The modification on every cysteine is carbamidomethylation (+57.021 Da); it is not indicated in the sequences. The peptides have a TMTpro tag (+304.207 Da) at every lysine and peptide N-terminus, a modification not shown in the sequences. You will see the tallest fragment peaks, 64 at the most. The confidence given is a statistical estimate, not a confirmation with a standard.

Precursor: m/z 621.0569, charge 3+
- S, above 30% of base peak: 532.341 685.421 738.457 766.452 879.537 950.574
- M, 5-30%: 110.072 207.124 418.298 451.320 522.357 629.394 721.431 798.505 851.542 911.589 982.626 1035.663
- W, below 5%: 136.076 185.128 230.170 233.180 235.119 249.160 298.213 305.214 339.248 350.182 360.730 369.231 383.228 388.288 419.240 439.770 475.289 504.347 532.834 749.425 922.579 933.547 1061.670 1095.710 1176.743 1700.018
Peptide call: LNPHLAILYAK (almost certain, 99%)
Mods: only the fixed ones; Formula: C76[13C]14H147N17[15N]4O20; Monoisotopic mass: 1860.1482 Da; Explained intensity: 92%; Bond coverage: 10 of 10; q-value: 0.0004; From protein: Hsc70-interacting protein (ST13, A0A9F2R6N5); Organism: Python bivittatus; Observed mass: 1860.149 Da; Residues whose order the peaks leave open: none
Assignments:
110.07 immonium H
136.08 immonium Y
185.13 internal-LA
207.12 internal-PH-CO
235.12 internal-PH
298.21 internal-LAI
305.21 tag ion
418.30 b1
419.24 internal-PHLA
451.32 y1
504.35 a2
522.36 y2
532.34 b2
629.39 b3
685.42 y3
738.46 a4
749.43 b4-NH3
766.45 b4
798.51 y4
851.54 a5
879.54 b5
911.59 y5
922.58 a6
933.55 b6-NH3
950.57 b6
982.63 y6
1095.71 y7
1176.74 b8

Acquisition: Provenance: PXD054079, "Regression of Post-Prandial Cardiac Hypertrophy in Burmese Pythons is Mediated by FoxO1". The sample was obtained from Python bivittatus. Recorded for this sample: material: heart ventricle tissue; mixed: pooled feeding timepoints (TMT multiplex). The proteins were cleaved with trypsin. The measurements were made on Q Exactive HF-X. Multiply charged fragments may be listed at their singly charged m/z, since the data were charge-deconvoluted.